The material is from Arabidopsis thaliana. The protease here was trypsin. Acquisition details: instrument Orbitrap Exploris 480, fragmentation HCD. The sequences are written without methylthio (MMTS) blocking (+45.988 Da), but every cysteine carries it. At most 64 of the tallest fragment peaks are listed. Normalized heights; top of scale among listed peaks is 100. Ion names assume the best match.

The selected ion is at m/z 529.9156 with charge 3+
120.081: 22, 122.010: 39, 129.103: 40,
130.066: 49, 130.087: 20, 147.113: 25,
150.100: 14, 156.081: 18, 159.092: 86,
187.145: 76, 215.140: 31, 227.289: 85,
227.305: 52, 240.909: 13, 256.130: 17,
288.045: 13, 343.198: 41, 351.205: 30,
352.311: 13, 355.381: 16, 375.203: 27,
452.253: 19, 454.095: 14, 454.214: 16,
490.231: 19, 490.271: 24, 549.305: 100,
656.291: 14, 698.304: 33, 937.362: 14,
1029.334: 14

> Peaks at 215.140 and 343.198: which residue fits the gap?
The difference is 128.058, which corresponds to glutamine (Q), residue mass 128.059.

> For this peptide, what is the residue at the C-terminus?
The residue is lysine (K).

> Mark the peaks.
120.081 → imm F
129.103 → y1-18
130.087 → y1-17
147.113 → y1
159.092 → imm W
187.145 → a2
215.140 → b2
256.130 → int. PTG
343.198 → b3
351.205 → y3
375.203 → int. QFV
452.253 → y4
490.231 → int. QFVD
490.271 → b4
549.305 → y5
698.304 → y6

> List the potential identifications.
#1 TIQFVDWCPTGFK (almost certain, 99%)

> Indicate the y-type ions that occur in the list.
y1, y3, y4, y5 and y6.